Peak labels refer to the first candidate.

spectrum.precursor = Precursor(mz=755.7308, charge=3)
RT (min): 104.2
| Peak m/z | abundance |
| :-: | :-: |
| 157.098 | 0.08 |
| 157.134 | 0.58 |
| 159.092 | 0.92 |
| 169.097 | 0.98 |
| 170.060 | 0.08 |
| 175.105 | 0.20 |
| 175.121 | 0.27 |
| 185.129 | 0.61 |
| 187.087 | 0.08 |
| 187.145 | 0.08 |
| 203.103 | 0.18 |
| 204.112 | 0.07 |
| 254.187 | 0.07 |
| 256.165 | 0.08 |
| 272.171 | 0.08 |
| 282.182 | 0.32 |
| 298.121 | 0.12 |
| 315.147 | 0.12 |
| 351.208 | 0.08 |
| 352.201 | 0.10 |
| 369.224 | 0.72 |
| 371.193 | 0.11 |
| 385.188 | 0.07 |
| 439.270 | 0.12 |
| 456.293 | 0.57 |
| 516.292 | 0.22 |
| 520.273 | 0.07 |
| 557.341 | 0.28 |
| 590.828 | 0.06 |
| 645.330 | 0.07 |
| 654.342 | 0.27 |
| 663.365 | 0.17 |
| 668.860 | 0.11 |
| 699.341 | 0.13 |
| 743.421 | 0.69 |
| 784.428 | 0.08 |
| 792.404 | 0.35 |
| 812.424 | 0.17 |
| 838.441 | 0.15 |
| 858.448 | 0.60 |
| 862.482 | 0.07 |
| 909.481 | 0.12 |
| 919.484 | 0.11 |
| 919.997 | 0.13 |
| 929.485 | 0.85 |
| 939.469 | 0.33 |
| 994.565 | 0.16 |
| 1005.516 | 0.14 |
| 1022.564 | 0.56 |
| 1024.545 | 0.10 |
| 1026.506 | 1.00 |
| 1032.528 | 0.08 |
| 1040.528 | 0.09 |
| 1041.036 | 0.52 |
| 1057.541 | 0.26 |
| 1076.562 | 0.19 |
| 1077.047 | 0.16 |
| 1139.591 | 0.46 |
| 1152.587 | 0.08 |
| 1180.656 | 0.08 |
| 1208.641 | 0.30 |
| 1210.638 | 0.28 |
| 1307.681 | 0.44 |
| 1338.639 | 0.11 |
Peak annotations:
- internal PA, 169.097
- imm. W, 159.092
- y8, 929.485
- y6, 743.421
- b2, 185.129
- y7, 858.448
- a2, 157.134
- y4, 456.293
- b10, 1022.564
- y18++, 1041.036
- internal PAL, 282.182
- b11, 1208.641
- y5, 557.341
- y1, 175.121
- y9, 1057.541
- y19++, 1076.562
- b8, 812.424
- a10, 994.565
- y17++, 1005.516
- b7, 699.341
- b9, 909.481
- y4-NH3, 439.270
- internal WQ, 315.147
- y15++, 919.484
- b12++, 668.860
- y9-NH3, 1040.528
- a8, 784.428
- a11, 1180.656
- b3, 256.165
- y18-NH3++, 1032.528
- internal WTP, 385.188
- y9-H2O++, 520.273
Hits:
  LAAGDDRLPLWQADWTPALR (99%)
Modified residues: none
Calculated mass: 2264.1702 Da
Mass error: +0.2 ppm
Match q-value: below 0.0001
From protein: ADP-ribose pyrophosphatase (Pden_3860, A1B8T2)
Position in protein: 47-66
Neutral mass: 2264.171 Da

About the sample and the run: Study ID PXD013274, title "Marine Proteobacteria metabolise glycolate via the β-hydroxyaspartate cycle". Organism of origin: Paracoccus denitrificans PD1222. Experimental condition: strain: PD1222; material: cells; time: mid-exponential phase; extract: SDS lysate, tryptic peptides (SP3). The peptides result from digestion with trypsin. Measured on Q Exactive.